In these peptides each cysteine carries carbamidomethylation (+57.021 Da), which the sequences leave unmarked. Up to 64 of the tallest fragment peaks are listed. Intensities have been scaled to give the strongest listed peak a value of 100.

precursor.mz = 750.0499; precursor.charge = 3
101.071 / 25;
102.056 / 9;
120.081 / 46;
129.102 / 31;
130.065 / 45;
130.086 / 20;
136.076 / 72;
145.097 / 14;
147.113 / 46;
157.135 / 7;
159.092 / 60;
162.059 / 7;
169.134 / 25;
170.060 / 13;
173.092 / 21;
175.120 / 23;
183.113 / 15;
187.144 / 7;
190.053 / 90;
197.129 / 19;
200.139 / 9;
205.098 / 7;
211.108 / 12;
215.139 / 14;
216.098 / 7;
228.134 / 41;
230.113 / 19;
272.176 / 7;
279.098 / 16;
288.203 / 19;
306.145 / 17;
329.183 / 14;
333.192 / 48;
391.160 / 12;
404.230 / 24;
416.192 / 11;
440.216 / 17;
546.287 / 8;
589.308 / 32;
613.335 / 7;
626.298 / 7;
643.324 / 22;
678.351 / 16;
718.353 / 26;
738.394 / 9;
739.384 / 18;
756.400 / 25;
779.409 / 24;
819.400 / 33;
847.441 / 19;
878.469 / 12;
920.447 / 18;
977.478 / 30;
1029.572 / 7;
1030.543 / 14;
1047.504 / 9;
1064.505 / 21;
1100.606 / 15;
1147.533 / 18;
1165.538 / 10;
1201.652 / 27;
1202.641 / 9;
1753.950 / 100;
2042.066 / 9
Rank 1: [Acetyl]-M[Oxidation]FGTPVENLTANQIKEELR - very high, 99%
Elemental formula: C97H158N26O33S | Mass error: +3.3 ppm | Backbone bonds with an ion: 9 of 18 | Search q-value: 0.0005 | Protein: Lysophospholipase, putative (Tb08.11J15.160, D6XM23) | Position in protein: 1-19 | Organism: Trypanosoma brucei | Residues whose order the peaks leave open: F2-T4, P5-V6, E7-L9, N12-K15
Assignments:
101.071	immonium Q
102.056	immonium E
120.081	immonium F
162.059	a1
175.120	y1
190.053	b1
288.203	y2
306.145	FGT internal
329.183	y5-NH3(2+)
440.216	PVEN internal
546.287	y4
779.409	y13(2+)
1029.572	y8
1100.606	y9
1201.652	y10
1753.950	y15
2042.066	y18-NH3

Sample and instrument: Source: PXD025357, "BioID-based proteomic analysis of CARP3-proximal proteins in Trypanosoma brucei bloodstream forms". This sample is of Trypanosoma brucei origin. The study asks which proteins lie close to the flagellar tip protein CARP3, which is needed for social motility and tsetse fly salivary gland colonization in Trypanosoma brucei. The sample: material: cells; time: bloodstream form. Enzyme: trypsin. Instrument = Q Exactive. These are deconvoluted peaks, so an ion of higher charge, the precursor included, can appear at its 1+ m/z.